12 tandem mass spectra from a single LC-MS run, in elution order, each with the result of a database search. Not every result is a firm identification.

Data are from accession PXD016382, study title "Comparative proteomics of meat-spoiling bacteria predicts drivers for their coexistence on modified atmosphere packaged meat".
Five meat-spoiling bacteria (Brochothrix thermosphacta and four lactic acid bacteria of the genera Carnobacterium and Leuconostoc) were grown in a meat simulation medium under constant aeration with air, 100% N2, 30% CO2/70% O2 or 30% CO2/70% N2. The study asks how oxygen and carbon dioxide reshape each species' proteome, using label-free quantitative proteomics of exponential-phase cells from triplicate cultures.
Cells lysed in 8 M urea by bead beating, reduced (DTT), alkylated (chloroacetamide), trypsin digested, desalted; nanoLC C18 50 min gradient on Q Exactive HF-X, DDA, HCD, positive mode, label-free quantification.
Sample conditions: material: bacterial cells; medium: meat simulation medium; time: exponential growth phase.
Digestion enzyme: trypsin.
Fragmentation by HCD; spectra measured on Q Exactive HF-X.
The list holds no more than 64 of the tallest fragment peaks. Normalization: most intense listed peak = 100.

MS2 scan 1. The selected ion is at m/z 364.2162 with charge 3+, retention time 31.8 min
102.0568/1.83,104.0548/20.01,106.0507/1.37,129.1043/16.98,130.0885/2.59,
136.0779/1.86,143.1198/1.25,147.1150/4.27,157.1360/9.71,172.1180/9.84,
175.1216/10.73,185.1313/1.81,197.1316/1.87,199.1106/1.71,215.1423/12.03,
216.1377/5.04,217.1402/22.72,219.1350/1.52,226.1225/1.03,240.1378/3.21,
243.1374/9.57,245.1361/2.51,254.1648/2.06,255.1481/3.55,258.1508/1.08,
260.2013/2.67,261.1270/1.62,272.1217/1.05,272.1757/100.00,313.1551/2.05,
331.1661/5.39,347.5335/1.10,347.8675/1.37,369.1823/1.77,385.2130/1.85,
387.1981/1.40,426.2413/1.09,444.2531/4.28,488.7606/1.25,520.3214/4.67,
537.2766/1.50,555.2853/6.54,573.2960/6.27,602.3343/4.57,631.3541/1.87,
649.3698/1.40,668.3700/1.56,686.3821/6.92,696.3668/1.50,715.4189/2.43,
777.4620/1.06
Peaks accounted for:
102.0568	immonium E
129.1043	y1-H2O+
130.0885	y1-NH3+
136.0779	immonium Y
147.1150	y1+
157.1360	a2+
185.1313	b2+
260.2013	y2+
520.3214	y4+
631.3541	y5-H2O+
649.3698	y5+
668.3700	b6+
777.4620	y6+
Hits:
- AIEKEPYLK (45%)
- ALEKEPYLK (45%)
Mass alone cannot separate the I and L versions.

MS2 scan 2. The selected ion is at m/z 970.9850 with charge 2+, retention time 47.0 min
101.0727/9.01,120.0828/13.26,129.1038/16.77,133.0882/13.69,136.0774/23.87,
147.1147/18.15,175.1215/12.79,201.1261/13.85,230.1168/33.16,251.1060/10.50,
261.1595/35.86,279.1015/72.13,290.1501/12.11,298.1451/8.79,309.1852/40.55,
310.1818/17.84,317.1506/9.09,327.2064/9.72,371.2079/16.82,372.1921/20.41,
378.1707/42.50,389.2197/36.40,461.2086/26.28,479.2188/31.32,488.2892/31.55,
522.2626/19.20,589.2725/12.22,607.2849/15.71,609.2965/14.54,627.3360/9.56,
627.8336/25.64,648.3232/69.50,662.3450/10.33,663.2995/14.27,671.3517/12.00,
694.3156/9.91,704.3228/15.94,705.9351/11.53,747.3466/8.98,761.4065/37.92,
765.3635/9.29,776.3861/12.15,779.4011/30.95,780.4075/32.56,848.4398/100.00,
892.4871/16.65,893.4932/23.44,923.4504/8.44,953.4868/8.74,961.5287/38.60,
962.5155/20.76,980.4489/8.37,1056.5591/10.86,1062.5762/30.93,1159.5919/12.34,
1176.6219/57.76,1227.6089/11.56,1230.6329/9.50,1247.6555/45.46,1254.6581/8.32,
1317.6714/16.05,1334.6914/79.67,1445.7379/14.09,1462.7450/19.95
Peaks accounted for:
101.0727	immonium Q
129.1038	y1-H2O+
136.0774	immonium Y
147.1147	y1+
201.1261	int VT
230.1168	int TQ
251.1060	a2+
261.1595	y2+
279.1015	b2+
317.1506	int TQS
371.2079	y3-H2O+
372.1921	y3-NH3+
378.1707	b3+
389.2197	y3+
461.2086	b4-H2O+
479.2188	b4+
488.2892	y4+
589.2725	b5-H2O+
607.2849	b5+
648.3232	y5+
694.3156	b6+
747.3466	b7-H2O+
761.4065	y6+
848.4398	y7+
961.5287	y8+
980.4489	b9+
1062.5762	y9+
1159.5919	y10-NH3+
1176.6219	y10+
1230.6329	y11-NH3+
1247.6555	y11+
1317.6714	y12-NH3+
1334.6914	y12+
1445.7379	y13-NH3+
1462.7450	y13+
Hits:
- YDVTQSANTLSLC[Carbamidomethyl]VQNK (99%)

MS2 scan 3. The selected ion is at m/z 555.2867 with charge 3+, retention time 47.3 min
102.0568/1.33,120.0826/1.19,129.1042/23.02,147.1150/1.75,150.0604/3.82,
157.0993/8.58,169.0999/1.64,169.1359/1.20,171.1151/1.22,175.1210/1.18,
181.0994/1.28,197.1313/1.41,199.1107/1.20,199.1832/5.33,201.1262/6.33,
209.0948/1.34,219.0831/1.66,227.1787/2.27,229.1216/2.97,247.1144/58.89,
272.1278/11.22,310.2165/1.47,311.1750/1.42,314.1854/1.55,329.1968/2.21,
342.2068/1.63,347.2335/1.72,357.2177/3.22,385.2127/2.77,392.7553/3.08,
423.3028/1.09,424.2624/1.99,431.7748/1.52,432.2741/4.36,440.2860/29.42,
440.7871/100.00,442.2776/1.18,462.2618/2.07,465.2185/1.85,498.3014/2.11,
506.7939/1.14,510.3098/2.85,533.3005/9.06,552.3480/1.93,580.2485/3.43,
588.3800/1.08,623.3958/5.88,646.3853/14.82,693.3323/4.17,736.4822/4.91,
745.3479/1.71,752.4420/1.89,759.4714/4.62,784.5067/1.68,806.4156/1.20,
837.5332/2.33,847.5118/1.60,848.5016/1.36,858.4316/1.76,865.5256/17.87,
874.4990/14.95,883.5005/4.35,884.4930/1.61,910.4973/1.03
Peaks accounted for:
129.1042	y1-H2O+
147.1150	y1+
465.2185	y4+
580.2485	y5+
693.3323	y6+
745.3479	b7+
806.4156	y7+
858.4316	b8+
Hits:
- ADDKVTDLLIDC[Carbamidomethyl]GTK (90%)

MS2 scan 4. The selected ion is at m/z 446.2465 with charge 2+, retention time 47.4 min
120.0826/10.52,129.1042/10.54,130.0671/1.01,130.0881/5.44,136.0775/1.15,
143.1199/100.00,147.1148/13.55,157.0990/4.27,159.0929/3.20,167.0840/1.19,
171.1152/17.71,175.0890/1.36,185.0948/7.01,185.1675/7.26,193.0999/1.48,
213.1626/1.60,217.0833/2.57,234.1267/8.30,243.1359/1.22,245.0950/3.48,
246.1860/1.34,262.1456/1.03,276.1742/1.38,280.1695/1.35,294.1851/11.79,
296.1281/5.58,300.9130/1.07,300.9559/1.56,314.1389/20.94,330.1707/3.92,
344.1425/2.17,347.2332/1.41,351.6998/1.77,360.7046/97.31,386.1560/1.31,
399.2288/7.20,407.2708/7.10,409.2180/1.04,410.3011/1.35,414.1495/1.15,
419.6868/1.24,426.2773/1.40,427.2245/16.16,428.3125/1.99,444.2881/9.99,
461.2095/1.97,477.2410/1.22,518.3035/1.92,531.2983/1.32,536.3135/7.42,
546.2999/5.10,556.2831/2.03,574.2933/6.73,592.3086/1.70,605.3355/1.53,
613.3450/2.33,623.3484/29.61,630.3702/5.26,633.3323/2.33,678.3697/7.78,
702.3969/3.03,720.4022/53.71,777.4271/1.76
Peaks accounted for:
120.0826	immonium F
129.1042	y1-H2O+
130.0881	y1-NH3+
147.1148	y1+
159.0929	immonium W
234.1267	a2+
245.0950	b2-NH3+
246.1860	y2+
347.2332	y3+
426.2773	y4-H2O+
444.2881	y4+
613.3450	y5-NH3+
630.3702	y5+
Hits:
- NFWPTVK (90%)

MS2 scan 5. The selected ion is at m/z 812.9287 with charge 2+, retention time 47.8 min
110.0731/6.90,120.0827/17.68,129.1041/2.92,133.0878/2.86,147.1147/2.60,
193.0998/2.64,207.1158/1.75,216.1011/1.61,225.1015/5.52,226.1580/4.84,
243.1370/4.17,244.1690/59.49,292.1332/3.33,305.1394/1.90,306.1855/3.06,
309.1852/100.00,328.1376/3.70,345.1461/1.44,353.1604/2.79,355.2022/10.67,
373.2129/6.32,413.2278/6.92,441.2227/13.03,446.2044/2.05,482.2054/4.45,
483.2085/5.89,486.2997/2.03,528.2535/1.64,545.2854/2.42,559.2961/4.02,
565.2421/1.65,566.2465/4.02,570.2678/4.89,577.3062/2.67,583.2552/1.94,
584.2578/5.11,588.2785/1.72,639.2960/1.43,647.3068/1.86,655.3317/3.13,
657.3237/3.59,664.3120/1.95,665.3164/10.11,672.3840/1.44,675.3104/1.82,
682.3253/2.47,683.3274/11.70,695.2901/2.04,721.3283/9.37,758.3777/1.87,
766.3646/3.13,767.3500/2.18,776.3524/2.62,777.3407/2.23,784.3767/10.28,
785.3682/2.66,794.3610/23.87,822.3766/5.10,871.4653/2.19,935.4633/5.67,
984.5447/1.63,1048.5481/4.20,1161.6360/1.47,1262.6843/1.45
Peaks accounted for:
129.1041	y1-H2O+
147.1147	y1+
207.1158	a2+
292.1332	b3+
559.2961	b6-H2O+
577.3062	b6+
672.3840	b7-H2O+
721.3283	y7+
758.3777	y8-CH4SO+
822.3766	y8+
871.4653	y9-CH4SO+
935.4633	y9+
984.5447	y10-CH4SO+
1048.5481	y10+
1161.6360	y11+
1262.6843	y12+
Hits:
- AYGATLILTPGSEGM[Oxidation]K (90%)

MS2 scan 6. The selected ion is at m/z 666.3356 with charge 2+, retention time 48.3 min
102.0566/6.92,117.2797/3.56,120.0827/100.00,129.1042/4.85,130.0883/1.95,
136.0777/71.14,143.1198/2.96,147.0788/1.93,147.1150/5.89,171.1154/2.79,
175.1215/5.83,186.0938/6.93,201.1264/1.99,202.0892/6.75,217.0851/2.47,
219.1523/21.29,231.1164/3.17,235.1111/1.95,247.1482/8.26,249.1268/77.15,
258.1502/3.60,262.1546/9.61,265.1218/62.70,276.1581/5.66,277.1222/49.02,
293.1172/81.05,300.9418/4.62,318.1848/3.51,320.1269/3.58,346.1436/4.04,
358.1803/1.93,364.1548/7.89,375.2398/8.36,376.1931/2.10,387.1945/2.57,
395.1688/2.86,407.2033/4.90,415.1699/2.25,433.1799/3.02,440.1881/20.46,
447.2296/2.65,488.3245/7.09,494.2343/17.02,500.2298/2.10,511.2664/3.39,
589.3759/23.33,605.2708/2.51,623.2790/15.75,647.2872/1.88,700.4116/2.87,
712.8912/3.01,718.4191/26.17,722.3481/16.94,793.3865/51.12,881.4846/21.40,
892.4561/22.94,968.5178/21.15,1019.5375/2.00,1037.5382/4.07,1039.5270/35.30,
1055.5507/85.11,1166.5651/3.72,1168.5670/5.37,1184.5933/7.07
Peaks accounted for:
102.0566	immonium E
120.0827	immonium F
136.0777	immonium Y
175.1215	y1+
201.1264	int LS
217.0851	int ES
249.1268	a2+
262.1546	y2+
277.1222	b2+
346.1436	b3-H2O+
364.1548	b3+
375.2398	y3+
433.1799	b4-H2O+
488.3245	y4+
589.3759	y5+
700.4116	y6-H2O+
718.4191	y6+
881.4846	y7+
968.5178	y8+
1037.5382	y9-H2O+
1055.5507	y9+
1184.5933	y10+
Hits:
- FESSYETLLSR (99%)
Probably co-isolated: YEFVAVESMEK (2+), giving y1+ 147.1150, y2+ 276.1581, b2+ 293.1172, y3+ 407.2033, b3+ 440.1881, y4+ 494.2343, y5+ 623.2790, y6+ 722.3481, y7+ 793.3865, y8+ 892.4561, y9+ 1039.5270, y10+ 1168.5670

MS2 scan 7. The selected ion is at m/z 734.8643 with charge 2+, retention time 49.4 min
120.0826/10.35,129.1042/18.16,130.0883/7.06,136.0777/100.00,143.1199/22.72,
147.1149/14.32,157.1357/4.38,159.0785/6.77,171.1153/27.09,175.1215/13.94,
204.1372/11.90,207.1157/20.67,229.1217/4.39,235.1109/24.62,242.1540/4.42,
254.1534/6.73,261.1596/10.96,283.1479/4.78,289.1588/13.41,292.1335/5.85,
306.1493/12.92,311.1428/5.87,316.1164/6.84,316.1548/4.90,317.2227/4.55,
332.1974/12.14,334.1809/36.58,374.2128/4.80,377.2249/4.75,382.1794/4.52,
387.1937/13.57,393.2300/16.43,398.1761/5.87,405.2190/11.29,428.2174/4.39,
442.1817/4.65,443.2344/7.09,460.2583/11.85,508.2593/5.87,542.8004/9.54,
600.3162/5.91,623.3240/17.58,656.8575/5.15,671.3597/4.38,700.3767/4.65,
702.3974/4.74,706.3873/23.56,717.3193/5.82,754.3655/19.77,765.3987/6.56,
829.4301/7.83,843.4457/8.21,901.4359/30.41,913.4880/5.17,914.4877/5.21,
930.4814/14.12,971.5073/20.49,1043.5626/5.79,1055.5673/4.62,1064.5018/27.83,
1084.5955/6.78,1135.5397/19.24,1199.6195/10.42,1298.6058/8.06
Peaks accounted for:
120.0826	immonium F
129.1042	y1-H2O+
130.0883	y1-NH3+
136.0777	immonium Y
143.1199	a2+
147.1149	y1+
171.1153	b2+
207.1157	int AY-CO
235.1109	int AY
261.1596	y2+
283.1479	int YF-CO
292.1335	int YQ
306.1493	int AYA
311.1428	int YF
332.1974	y3+
334.1809	b3+
377.2249	a4+
382.1794	int AYF
398.1761	int YAY
405.2190	b4+
443.2344	y4-NH3+
460.2583	y4+
623.3240	y5+
754.3655	y6+
901.4359	y7+
1064.5018	y8+
1135.5397	y9+
1298.6058	y10+
Hits:
- VAYAYFMYQANK (99%)

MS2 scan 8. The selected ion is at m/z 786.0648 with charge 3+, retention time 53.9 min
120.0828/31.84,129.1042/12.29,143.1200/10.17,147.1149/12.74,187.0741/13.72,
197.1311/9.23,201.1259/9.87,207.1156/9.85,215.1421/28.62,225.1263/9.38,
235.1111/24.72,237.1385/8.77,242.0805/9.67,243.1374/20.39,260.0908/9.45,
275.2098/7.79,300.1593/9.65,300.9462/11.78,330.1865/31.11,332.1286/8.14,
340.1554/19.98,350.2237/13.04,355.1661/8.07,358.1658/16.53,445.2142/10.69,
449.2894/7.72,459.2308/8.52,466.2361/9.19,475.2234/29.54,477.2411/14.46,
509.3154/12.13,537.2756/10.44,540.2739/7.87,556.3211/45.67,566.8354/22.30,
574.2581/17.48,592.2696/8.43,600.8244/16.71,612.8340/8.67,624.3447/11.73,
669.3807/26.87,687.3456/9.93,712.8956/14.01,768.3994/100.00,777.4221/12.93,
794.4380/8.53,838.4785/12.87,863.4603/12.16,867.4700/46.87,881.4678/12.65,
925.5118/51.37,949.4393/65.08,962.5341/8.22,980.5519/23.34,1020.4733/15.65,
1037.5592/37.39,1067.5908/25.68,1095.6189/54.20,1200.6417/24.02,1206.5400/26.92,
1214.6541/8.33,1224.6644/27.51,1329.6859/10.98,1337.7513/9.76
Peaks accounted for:
120.0828	immonium F
129.1042	y1-H2O+
147.1149	y1+
237.1385	b2+
300.1593	int IGE
330.1865	int VVM
350.2237	b3+
355.1661	int GEAP
445.2142	int VVMD
449.2894	b4+
466.2361	y4+
475.2234	y9++
537.2756	y5+
794.4380	b7+
863.4603	b8-H2O+
881.4678	b8+
949.4393	y9+
962.5341	b9-H2O+
1020.4733	y10+
1037.5592	b10+
1206.5400	y12+
Hits:
- VHLVVMDSVGIGEAPDAEAFGDK (99%)
Probably co-isolated: EIDFSIVPDPNTPK (2+), giving b2+ 243.1374, b3+ 358.1658, y5+ 556.3211, b5+ 592.2696, y7+ 768.3994, y8+ 867.4700, y9+ 980.5519, y10+ 1067.5908, y11+ 1214.6541, y12+ 1329.6859

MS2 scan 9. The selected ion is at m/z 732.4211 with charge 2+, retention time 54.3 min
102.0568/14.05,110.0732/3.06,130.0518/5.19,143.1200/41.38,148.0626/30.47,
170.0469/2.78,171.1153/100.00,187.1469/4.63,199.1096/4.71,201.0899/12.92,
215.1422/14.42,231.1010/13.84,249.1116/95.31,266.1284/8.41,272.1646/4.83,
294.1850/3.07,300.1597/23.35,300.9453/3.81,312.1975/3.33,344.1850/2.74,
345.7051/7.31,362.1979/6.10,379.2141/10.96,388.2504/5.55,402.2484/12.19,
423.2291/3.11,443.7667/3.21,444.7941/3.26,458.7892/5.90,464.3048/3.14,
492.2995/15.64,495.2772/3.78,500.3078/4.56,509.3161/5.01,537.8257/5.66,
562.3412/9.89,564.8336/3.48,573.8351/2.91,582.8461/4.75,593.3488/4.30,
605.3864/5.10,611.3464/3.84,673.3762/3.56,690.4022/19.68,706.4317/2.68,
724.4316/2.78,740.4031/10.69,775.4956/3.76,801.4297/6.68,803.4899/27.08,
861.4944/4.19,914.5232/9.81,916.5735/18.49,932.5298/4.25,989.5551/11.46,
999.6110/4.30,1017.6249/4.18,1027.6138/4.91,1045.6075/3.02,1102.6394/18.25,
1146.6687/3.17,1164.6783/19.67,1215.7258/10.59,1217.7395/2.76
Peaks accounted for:
102.0568	immonium E
110.0732	immonium H
130.0518	y1-H2O+
143.1200	a2+
148.0626	y1+
171.1153	b2+
187.1469	int TL-CO
199.1096	int PT
201.0899	int AE
215.1422	int TL
231.1010	y2-H2O+
249.1116	y2+
266.1284	int HQ
272.1646	a3+
294.1850	int PTL-H2O
300.1597	b3+
312.1975	int PTL
344.1850	y3-H2O+
362.1979	y3+
379.2141	int IHQ
492.2995	int LIHQ
495.2772	b9++
562.3412	int PTLIH
573.8351	y10-H2O++
582.8461	y10++
611.3464	b6+
690.4022	int PTLIHQ
724.4316	b7+
740.4031	y6+
861.4944	b8+
989.5551	b9+
1102.6394	b10+
1146.6687	y10-H2O+
1164.6783	y10+
1215.7258	b11+
Hits:
- VAEPTLIHQIITE (99%)

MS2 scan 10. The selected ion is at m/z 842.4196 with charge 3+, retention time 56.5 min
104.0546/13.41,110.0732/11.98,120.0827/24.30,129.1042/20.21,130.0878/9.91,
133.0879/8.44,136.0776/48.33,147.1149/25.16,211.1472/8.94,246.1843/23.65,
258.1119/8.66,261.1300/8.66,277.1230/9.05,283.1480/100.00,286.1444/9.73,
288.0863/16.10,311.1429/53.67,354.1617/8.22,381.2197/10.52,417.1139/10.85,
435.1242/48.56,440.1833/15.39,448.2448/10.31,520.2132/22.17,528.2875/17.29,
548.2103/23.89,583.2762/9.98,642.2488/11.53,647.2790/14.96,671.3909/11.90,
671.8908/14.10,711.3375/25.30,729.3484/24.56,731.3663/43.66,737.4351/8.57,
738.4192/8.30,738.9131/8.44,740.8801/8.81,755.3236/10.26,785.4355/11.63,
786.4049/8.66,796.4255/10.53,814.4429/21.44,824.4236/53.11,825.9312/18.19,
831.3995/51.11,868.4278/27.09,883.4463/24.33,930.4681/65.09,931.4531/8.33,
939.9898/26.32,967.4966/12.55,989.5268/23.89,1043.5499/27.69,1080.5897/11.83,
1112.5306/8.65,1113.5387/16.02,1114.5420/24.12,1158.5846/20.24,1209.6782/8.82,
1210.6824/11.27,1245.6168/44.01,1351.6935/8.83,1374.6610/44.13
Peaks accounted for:
104.0546	immonium M
110.0732	immonium H
129.1042	y1-H2O+
130.0878	y1-NH3+
147.1149	y1+
246.1843	y2+
286.1444	int IDG
288.0863	b3+
417.1139	b4-H2O+
435.1242	b4+
448.2448	y4+
520.2132	a5+
548.2103	b5+
583.2762	b6-CH4SO+
647.2790	b6+
731.3663	y7+
740.8801	y14++
825.9312	y16++
868.4278	y8+
883.4463	y17++
939.9898	y18++
967.4966	y9+
989.5268	y19++
1080.5897	y10+
1351.6935	y13+
Hits:
- DGDM[Oxidation]IVIDGLEGDVLVHPADSDVK (99%)
Probably co-isolated: YFESDIVTSDFSFK (2+), giving b2+ 311.1429, y3+ 381.2197, y4+ 528.2875, b5+ 642.2488, y7+ 831.3995, y8+ 930.4681, y9+ 1043.5499, y10+ 1158.5846, y11+ 1245.6168, y12+ 1374.6610

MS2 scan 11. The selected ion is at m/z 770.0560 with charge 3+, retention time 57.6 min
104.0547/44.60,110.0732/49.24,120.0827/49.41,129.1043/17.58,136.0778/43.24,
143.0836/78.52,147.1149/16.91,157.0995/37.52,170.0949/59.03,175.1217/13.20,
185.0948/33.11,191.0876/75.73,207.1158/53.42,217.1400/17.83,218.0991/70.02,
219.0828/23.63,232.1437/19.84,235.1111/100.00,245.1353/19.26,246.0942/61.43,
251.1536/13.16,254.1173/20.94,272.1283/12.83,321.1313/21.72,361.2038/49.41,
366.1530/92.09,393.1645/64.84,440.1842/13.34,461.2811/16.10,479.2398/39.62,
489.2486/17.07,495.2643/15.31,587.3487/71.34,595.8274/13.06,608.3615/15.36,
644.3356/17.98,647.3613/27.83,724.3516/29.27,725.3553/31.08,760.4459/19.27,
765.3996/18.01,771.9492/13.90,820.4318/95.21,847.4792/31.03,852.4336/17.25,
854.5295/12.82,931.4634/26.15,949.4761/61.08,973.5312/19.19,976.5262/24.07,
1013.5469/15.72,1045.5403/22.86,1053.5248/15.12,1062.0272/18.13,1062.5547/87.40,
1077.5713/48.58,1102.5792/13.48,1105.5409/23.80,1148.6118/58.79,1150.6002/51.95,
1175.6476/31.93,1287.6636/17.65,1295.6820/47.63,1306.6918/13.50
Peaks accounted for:
104.0547	immonium M
110.0732	immonium H
129.1043	y1-H2O+
136.0778	immonium Y
147.1149	y1+
191.0876	a2+
219.0828	b2+
587.3487	y5+
973.5312	y9+
1013.5469	y19-CH4SO++
1045.5403	y19++
1102.5792	y10+
Hits:
- SMGSM[Oxidation]VAYHLLETGLDPELTK (90%)
Probably co-isolated: NMFATESIWNSIK (2+), giving b2+ 246.0942, b3+ 393.1645, y4+ 461.2811, y5+ 647.3613, y6+ 760.4459, y7+ 847.4792, y8+ 976.5262, y9+ 1077.5713, y10+ 1148.6118, y11+ 1295.6820

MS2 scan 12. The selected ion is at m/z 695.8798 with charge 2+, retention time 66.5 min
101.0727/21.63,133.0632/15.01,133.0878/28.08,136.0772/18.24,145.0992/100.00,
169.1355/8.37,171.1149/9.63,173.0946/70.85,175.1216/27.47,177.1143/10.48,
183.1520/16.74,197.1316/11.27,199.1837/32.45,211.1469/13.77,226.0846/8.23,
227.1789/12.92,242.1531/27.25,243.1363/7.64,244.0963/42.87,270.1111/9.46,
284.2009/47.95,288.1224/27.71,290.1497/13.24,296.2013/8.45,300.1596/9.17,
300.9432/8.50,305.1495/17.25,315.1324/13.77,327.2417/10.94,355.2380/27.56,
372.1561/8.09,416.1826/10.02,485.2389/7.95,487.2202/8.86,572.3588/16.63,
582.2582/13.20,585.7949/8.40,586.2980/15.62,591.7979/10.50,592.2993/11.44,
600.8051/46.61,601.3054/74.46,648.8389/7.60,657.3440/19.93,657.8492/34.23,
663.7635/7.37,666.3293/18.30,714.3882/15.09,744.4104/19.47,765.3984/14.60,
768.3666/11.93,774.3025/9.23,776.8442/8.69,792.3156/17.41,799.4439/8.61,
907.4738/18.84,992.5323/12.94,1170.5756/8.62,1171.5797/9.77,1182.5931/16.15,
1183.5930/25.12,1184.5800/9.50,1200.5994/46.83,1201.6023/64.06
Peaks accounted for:
136.0772	immonium Y
175.1216	y1+
243.1363	b2+
300.1596	b3+
666.3293	y6+
765.3984	y7+
992.5323	y9+
Hits:
- LEGVNLVYVGDGR (90%)